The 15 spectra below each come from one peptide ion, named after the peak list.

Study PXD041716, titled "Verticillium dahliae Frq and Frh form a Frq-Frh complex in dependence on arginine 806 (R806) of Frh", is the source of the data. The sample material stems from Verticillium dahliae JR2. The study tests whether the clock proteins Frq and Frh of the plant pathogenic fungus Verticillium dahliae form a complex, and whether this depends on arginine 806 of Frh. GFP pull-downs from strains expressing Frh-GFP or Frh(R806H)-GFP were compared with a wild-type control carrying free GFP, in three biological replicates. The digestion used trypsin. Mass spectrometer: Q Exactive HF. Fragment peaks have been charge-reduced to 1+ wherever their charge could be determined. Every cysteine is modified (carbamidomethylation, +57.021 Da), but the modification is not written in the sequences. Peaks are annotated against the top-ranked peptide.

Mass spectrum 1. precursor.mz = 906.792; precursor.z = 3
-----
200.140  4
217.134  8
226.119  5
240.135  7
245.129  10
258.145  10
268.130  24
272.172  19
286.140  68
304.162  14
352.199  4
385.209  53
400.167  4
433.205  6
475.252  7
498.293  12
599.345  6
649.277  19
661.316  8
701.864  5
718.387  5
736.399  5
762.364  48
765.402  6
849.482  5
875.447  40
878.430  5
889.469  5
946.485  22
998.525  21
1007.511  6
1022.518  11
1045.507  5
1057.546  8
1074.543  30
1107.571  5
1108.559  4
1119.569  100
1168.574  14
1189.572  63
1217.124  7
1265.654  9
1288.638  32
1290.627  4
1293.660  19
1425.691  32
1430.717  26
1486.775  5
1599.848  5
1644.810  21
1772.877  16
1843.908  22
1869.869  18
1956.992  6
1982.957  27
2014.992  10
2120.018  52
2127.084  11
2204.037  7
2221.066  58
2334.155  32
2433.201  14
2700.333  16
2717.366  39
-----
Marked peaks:
304.16 y2 +ER
433.21 y3 +E
649.28 y5 +SE
762.36 y6 +L
875.45 y7 +I
946.49 y8 +A
1074.54 y9 +Q
1189.57 y10 +D
1288.64 y11 +V
1425.69 y12 +H
1869.87 y16
1982.96 y17 +L
2120.02 y18 +H
2221.07 y19 +T
2334.16 y20 +L
2433.20 y21 +V
286.14 b3 +(+42.01)-GSV
385.21 b4 +V
498.29 b5 +L
599.35 b6 +T
736.40 b7 +H
849.48 b8 +L
1107.57 b11 +NSG
1293.66 b12 +W
1430.72 b13 +H
765.40 b14^2 +V
1644.81 b15 +D
1772.88 b16 +Q
1843.91 b17 +A
1956.99 b18 +I
2204.04 y19-NH3
268.13 b3-H2O
718.39 b7-H2O
258.15 a3
352.20 internal LTH
Rank 1: (+42.01)-GSVVLTHLNSGWHVDQAILSEEER
Match probability: 90%
Elemental formula: C118H184N34O40

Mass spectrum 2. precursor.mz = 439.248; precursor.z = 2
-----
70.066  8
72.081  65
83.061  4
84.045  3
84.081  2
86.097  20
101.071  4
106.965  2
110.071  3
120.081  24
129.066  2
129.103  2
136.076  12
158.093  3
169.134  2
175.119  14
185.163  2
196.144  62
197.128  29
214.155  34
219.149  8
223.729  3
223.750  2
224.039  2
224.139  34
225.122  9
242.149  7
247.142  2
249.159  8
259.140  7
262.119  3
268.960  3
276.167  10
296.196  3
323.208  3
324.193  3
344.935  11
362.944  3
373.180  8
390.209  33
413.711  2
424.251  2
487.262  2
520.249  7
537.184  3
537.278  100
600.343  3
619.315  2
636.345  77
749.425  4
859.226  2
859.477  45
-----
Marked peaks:
175.12 y1 +R
276.17 y2 +T
390.21 y3 +N
537.28 y4 +F
636.35 y5 +V
749.43 y6 +L
242.15 b2 +QL
158.09 y1-NH3
259.14 y2-NH3
373.18 y3-NH3
520.25 y4-NH3
619.32 y5-NH3
224.14 b2-H2O
225.12 b2-NH3
323.21 b3-H2O
324.19 b3-NH3
101.07 a1
214.16 a2
219.15 internal VF-CO
247.14 internal VF
262.12 internal FN
72.08 imm(V)
84.05 imm(Q-NH3)
86.10 imm(L/I)
120.08 imm(F)
Rank 1: QLVFNTR
Match probability: 99%
Elemental formula: C39H64N12O11

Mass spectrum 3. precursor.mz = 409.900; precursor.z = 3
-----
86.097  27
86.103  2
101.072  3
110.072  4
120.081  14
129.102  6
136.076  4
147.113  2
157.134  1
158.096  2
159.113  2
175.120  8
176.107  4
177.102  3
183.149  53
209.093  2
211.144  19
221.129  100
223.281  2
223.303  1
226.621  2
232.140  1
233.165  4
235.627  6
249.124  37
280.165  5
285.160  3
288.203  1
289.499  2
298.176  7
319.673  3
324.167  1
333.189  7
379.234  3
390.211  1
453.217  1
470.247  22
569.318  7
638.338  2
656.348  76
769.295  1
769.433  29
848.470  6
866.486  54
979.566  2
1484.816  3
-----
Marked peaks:
175.12 y1 +R
232.14 y2 +G
333.19 y3 +T
470.25 y4 +H
235.63 y4^2
569.32 y5 +V
285.16 y5^2
656.35 y6 +S
769.43 y7 +I
866.49 y8 +P
289.50 y8^3
979.57 y9 +I
249.12 b2 +TF
158.10 y1-NH3
453.22 y4-NH3
226.62 y4-H2O^2
638.34 y6-H2O
319.67 y6-H2O^2
848.47 y8-H2O
221.13 a2
183.15 internal IP-CO
211.14 internal IP
280.17 internal PIS-H2O
298.18 internal PIS
324.17 internal SVH
86.10 imm(L/I)
110.07 imm(H)
120.08 imm(F)
Rank 1: TFIPISVHTGR
Match probability: 99%
Elemental formula: C56H90N16O15

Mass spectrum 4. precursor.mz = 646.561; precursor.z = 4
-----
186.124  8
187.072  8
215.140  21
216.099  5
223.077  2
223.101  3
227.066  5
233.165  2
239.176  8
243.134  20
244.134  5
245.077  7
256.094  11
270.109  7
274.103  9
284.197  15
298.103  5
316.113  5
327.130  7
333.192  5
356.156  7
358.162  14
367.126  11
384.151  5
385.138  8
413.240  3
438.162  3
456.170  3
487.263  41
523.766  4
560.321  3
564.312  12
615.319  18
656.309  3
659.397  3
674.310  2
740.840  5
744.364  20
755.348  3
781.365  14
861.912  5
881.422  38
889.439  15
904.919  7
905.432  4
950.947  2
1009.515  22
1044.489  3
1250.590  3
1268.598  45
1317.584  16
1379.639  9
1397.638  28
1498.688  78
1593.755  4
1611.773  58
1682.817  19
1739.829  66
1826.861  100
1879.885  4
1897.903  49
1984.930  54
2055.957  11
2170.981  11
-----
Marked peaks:
487.26 y5
244.13 y5^2
615.32 y6 +Q
744.36 y7 +E
881.42 y8 +H
1009.52 y9 +K
1268.60 y12 +GSD
1397.64 y13 +E
1498.69 y14 +T
1611.77 y15 +L
1682.82 y16 +A
1739.83 y17 +G
1826.86 y18 +S
1897.90 y19 +A
1984.93 y20 +S
2055.96 y21 +A
2170.98 y22 +D
284.20 b3 +GLL
413.24 b4 +E
1250.59 y12-H2O
1379.64 y13-H2O
740.84 y14-H2O^2
1593.76 y15-H2O
861.91 y17-NH3^2
1879.89 y19-H2O
187.07 internal DA
215.14 internal LT
216.10 internal ASG
227.07 internal ED-H2O
243.13 internal LE
245.08 internal ED
256.09 internal DAS-H2O
274.10 internal DAS
298.10 internal EDA-H2O
316.11 internal EDA
358.16 internal LED
Rank 1: GLLEDASASGALTEGSDKHEQPASGR
Match probability: 99%
Elemental formula: C105H171N33O43

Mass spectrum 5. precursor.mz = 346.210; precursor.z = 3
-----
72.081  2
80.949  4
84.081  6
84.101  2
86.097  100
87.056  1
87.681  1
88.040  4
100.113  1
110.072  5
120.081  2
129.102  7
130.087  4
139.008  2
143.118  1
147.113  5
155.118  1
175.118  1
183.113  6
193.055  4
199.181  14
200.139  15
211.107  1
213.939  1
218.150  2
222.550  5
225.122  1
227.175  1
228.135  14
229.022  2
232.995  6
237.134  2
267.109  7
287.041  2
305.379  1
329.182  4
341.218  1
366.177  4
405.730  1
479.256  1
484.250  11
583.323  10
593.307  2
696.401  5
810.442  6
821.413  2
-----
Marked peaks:
147.11 y1 +K
218.15 y2 +A
484.25 y4 +HE
583.32 y5 +V
696.40 y6 +L
810.44 y7 +N
405.73 y7^2
227.18 b2 +II
341.22 b3 +N
129.10 y1-H2O
130.09 y1-NH3
200.14 y2-H2O
329.18 y3-H2O
199.18 a2
228.14 internal IN
237.13 internal VH
267.11 internal HE
366.18 internal VHE
72.08 imm(V)
84.08 imm(K-NH3)
86.10 imm(L/I)
87.06 imm(N)
110.07 imm(H)
Rank 1: IINLVHEAK
Match probability: 99%
Elemental formula: C47H81N13O13

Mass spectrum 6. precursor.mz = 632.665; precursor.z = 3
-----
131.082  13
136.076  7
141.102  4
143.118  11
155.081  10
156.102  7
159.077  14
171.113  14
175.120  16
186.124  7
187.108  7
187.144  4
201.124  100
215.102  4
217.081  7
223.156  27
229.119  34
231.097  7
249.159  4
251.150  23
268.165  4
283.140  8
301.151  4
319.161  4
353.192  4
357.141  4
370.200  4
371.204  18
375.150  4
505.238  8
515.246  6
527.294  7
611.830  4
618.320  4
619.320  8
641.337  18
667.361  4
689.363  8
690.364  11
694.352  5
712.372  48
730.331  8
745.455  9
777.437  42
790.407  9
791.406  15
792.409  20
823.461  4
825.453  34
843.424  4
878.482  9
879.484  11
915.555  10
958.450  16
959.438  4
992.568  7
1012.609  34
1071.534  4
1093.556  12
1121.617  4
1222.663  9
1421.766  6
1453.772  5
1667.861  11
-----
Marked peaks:
371.20 y3 +HSK
527.29 y5 +GV
641.34 y6 +N
712.37 y7 +A
825.45 y8 +L
1453.77 y14
1667.86 y16 +VD
229.12 b2 +DI
958.45 b9
1071.53 b10 +I
353.19 y3-H2O
690.36 y13-NH3^2
619.32 b12-H2O^2
201.12 a2
186.12 internal GK
187.11 internal VD-CO
215.10 internal VD
301.15 internal DGK
Rank 1: DIVDGKDSQILANGVHSK
Match probability: 90%
Elemental formula: C80H134N24O29

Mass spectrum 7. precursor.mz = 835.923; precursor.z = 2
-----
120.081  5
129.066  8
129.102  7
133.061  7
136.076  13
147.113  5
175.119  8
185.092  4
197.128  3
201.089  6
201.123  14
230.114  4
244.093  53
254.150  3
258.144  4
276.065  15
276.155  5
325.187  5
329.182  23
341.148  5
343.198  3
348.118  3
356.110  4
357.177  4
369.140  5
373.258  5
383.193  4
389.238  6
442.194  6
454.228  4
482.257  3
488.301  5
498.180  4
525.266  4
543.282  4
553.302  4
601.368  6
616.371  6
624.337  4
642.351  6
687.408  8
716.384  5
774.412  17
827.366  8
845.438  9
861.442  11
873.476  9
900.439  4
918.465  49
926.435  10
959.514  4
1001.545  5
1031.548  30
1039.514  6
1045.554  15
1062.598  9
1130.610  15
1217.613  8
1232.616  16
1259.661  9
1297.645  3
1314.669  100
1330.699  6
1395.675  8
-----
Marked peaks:
147.11 y1 +K
276.16 y2 +E
389.24 y3 +I
488.30 y4 +V
616.37 y5 +Q
687.41 y6 +A
873.48 y7 +W
1001.55 y8 +Q
1217.61 y10 +SE
1314.67 y11 +P
129.07 b2 +GA
244.09 b3 +D
357.18 b4 +I
454.23 b5 +P
1395.68 b13
129.10 y1-H2O
258.14 y2-H2O
1297.65 y11-NH3
329.18 a4
442.19 internal PSEQ
Rank 1: GADIPSEQWAQVIEK
Match probability: 99%
Elemental formula: C74H115N19O25

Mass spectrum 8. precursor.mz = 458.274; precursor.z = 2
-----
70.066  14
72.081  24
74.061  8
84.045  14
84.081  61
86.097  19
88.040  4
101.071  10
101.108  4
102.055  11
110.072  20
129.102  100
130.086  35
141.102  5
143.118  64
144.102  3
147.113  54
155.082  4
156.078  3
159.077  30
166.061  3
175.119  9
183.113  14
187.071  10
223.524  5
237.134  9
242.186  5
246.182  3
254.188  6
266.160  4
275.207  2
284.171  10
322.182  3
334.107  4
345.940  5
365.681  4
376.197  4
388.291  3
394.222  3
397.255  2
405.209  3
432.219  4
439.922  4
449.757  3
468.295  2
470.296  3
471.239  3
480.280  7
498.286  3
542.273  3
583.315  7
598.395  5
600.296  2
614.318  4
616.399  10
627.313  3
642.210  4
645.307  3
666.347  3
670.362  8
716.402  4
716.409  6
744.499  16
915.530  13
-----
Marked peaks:
147.11 y1 +K
246.18 y2 +V
480.28 y4 +YA
716.41 y6 +HV
394.22 y7^2 +A
670.36 b6
129.10 y1-H2O
130.09 y1-NH3
183.11 b2-NH3
101.11 a1
449.76 precursor-NH3^2
72.08 imm(V)
84.08 imm(K-NH3)
110.07 imm(H)
Rank 1: KAHVYAVK
Match probability: 95%
Elemental formula: C43H70N12O10

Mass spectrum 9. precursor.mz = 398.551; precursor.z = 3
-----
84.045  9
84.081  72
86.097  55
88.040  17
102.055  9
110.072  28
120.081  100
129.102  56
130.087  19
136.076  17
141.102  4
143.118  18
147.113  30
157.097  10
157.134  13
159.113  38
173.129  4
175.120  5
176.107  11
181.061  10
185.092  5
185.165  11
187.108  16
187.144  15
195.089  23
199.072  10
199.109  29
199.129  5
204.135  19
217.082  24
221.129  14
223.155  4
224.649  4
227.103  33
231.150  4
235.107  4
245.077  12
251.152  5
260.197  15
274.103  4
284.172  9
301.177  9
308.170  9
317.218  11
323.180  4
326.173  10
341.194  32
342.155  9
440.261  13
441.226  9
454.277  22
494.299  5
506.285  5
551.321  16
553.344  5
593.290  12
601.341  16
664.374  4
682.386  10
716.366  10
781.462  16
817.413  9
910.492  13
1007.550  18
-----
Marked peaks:
147.11 y1 +K
260.20 y2 +L
199.13 y3^2 +H
454.28 y4 +G
601.34 y5 +F
301.18 y5^2
716.37 y6 +D
817.41 y7 +T
593.29 b5
129.10 y1-H2O
130.09 y1-NH3
308.17 internal GHL
342.16 internal FGH
84.08 imm(K-NH3)
86.10 imm(L/I)
88.04 imm(D)
110.07 imm(H)
120.08 imm(F)
Rank 1: KFTTDFGHLK
Match probability: 90%
Elemental formula: C56H84N14O15

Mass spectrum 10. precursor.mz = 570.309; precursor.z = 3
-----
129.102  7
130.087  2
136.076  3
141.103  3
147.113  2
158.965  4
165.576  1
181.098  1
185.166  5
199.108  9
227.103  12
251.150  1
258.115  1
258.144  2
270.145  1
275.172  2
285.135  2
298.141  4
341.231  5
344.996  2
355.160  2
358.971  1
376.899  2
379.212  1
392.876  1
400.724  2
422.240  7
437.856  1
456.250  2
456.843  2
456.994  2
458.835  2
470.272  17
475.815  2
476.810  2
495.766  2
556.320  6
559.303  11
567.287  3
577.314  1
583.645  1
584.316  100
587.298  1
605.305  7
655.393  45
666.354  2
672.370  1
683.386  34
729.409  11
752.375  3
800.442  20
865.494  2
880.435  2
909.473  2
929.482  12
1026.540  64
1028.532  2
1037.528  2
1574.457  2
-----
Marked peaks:
147.11 y1 +K
275.17 y2 +Q
422.24 y3 +F
559.30 y4 +H
729.41 y6 +GI
800.44 y7 +A
400.72 y7^2
929.48 y8 +E
1026.54 y9 +P
341.23 b3 +RLA
470.27 b4 +E
584.32 b5 +N
683.39 b6 +V
909.47 b8 +PE
1037.53 b10 +AG
129.10 y1-H2O
130.09 y1-NH3
258.14 y2-NH3
567.29 b5-NH3
666.35 b6-NH3
556.32 a5
655.39 a6
199.11 internal PE-CO
227.10 internal PE
251.15 internal IH
285.14 internal HF
298.14 internal PEA
355.16 internal PEAG
379.21 internal AGIH
605.31 internal PEAGIH
Rank 1: RLAENVPEAGIHFQK
Match probability: 99%
Elemental formula: C76H121N23O22

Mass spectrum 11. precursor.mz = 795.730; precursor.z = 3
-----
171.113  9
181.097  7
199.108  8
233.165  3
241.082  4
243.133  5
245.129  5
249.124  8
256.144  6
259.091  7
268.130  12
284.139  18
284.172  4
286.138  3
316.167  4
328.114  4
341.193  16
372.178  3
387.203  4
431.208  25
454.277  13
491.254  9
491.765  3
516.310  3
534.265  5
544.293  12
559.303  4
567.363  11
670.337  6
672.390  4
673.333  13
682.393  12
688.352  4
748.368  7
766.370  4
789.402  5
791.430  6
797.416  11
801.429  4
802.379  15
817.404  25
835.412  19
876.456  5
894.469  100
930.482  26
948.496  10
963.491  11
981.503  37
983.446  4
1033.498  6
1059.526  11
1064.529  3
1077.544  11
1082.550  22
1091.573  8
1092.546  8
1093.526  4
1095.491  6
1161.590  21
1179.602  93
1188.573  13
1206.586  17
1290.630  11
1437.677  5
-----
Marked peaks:
284.17 y2 +HK
341.19 y3 +G
454.28 y4 +L
567.36 y5 +I
682.39 y6 +D
797.42 y7 +D
894.47 y8 +P
981.50 y9 +S
491.25 y9^2
1082.55 y10 +T
1179.60 y11 +P
1437.68 y13 +EE
688.35 b5
835.41 b6 +F
948.50 b7 +I
1077.54 b8 +E
1206.59 b9 +E
876.46 y8-H2O
963.49 y9-H2O
1064.53 y10-H2O
1161.59 y11-H2O
1290.63 y12-H2O
387.20 b3-H2O
670.34 b5-H2O
817.40 b6-H2O
930.48 b7-H2O
1059.53 b8-H2O
1188.57 b9-H2O
249.12 a2
171.11 internal LG
181.10 internal PT-H2O
199.11 internal PT
241.08 internal EE-H2O
243.13 internal IE
256.14 internal PW-CO
259.09 internal EE
268.13 internal PTS-H2O
284.14 internal PW
286.14 internal PTS
328.11 internal PDD
372.18 internal IEE
431.21 internal PWF
544.29 internal PWFI
559.30 internal FKPW
673.33 internal PWFIE
802.38 internal PWFIEE
Rank 1: EFKPWFIEEPTSPDDILGHK
Match probability: 99%
Elemental formula: C112H161N25O33

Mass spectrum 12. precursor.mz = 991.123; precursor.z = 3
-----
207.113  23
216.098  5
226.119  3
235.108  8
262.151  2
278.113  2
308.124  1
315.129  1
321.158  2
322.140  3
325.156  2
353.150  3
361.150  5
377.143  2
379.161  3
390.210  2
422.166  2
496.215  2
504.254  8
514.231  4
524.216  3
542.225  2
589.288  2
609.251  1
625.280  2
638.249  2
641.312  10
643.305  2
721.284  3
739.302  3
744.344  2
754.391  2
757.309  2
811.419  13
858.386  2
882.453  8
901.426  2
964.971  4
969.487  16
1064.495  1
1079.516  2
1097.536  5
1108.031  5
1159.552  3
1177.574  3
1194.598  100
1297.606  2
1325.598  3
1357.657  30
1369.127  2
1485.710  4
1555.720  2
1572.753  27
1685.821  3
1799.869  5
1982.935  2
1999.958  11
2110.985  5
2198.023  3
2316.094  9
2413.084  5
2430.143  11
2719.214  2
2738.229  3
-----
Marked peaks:
262.15 y2 +SR
390.21 y3 +Q
504.25 y4 +N
641.31 y5 +H
321.16 y5^2
754.39 y6 +L
811.42 y7 +G
882.45 y8 +A
969.49 y9 +S
1097.54 y10 +Q
1194.60 y11 +P
1357.66 y12 +Y
1485.71 y13 +Q
1572.75 y14 +S
1685.82 y15 +I
1799.87 y16 +N
964.97 y17^2 +E
1999.96 y18 +A
1108.03 y20^2 +SQ
2316.09 y21 +T
2430.14 y22 +N
1325.60 y24^2 +GY
1369.13 y25^2 +S
235.11 b2 +SF
322.14 b3 +S
379.16 b4 +G
542.23 b5 +Y
757.31 b7 +NT
1177.57 y11-NH3
589.29 y11-NH3^2
1555.72 y14-NH3
1982.94 y18-NH3
2110.99 y19-NH3
2198.02 y20-NH3
2413.08 y22-NH3
2719.21 y25-H2O
361.15 b4-H2O
524.22 b5-H2O
638.25 b6-H2O
739.30 b7-H2O
207.11 a2
514.23 a5
216.10 internal NT
226.12 internal PQ
278.11 internal YN
308.12 internal SGY
315.13 internal AEN
422.17 internal SGYN
Rank 1: SFSGYNTSQAENISQYPQSAGLHNQSR
Match probability: 99%
Elemental formula: C125H187N39O46

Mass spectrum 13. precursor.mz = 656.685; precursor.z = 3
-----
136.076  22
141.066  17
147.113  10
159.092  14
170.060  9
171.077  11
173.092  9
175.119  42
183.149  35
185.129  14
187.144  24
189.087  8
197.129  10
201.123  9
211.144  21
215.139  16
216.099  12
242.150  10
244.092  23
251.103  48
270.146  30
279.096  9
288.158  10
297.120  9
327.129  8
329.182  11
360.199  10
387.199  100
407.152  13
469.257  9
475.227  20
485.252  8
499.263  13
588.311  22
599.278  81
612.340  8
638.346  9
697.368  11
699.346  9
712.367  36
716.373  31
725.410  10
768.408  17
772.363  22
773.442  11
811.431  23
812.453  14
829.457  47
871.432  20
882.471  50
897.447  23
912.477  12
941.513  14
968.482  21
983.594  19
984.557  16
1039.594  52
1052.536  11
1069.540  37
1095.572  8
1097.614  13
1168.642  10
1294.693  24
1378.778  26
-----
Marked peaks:
175.12 y1 +R
387.20 y3 +PD
599.28 y5 +PD
712.37 y6 +L
811.43 y7 +V
882.47 y8 +A
1095.57 y10 +NV
189.09 b2 +ST
288.16 b3 +V
171.08 b2-H2O
270.15 b3-H2O
1069.54 b11-NH3
Rank 1: STVLTATAQNVAVLPDPDR
Match probability: 99%
Elemental formula: C84H142N24O30

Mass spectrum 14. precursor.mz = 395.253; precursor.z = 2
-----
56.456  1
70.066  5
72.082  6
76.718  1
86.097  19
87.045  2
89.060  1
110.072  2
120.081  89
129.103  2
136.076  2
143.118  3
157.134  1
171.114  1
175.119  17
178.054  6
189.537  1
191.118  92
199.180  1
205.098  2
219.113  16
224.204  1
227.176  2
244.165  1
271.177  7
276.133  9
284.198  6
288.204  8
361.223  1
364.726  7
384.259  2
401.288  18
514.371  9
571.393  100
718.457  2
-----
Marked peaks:
175.12 y1 +R
288.20 y2 +I
401.29 y3 +I
514.37 y4 +L
571.39 y5 +G
718.46 y6 +F
219.11 b2 +AF
276.13 b3 +G
271.18 y2-NH3
384.26 y3-NH3
191.12 a2
143.12 internal GL-CO
171.11 internal GL
199.18 internal LI-CO
205.10 internal FG
227.18 internal LI
284.20 internal GLI
86.10 imm(L/I)
120.08 imm(F)
Rank 1: AFGLIIR
Match probability: 99%
Elemental formula: C38H64N10O8

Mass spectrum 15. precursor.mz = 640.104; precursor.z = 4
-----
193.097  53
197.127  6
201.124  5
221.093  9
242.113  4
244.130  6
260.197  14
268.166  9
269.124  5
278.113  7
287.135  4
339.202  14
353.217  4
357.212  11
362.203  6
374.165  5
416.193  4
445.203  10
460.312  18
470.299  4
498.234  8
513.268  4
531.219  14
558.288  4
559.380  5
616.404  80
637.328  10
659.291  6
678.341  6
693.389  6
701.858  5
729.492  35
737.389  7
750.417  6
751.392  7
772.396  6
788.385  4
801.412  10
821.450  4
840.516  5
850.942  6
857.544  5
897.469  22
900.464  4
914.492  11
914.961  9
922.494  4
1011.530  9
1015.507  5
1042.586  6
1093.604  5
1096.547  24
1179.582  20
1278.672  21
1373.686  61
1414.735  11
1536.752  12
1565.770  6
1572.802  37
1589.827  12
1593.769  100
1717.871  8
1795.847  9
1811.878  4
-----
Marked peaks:
260.20 y2 +IK
460.31 y4 +SI
559.38 y5 +V
616.40 y6 +G
729.49 y7 +L
857.54 y8 +Q
374.17 b4
445.20 b5 +A
558.29 b6 +L
801.41 b8 +KD
914.49 b9 +L
1042.59 b10 +K
1572.80 b15
850.94 b16^2 +Q
914.96 b17^2 +Q
840.52 y8-NH3
242.11 b3-H2O
897.47 b9-NH3
1811.88 b17-NH3
244.13 internal GVS
269.12 internal PGN
287.14 internal TNA
357.21 internal LKD
416.19 internal PGNF
470.30 internal LKDL
531.22 internal PGNFD
Rank 1: ASTNALKDLKPGNFDQQLGVSIIK
Match probability: 99%
Elemental formula: C113H189N31O36